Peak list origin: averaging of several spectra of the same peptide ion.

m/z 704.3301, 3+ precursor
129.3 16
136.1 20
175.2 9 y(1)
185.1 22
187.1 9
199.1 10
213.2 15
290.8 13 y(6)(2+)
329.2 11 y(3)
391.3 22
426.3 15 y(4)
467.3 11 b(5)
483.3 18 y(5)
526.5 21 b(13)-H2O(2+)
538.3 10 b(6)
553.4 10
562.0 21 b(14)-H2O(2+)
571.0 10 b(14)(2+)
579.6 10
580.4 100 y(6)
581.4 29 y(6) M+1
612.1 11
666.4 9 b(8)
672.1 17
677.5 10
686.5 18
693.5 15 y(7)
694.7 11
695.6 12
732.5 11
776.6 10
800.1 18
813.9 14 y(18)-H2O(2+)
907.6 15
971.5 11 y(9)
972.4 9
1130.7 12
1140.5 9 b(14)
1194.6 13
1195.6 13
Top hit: SHGNAAGAGSSATAMM[+15.9949]LPGPPGR (about even, 50%); SHGNAAGAGSSATAM[+15.9949]MLPGPPGR (about even, 50%)
These differ only in where the modification sits.

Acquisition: The sample derives from Zea mays. The spectra were recorded with HCD fragmentation. Fragment masses are of low resolution, good to about 0.5 m/z.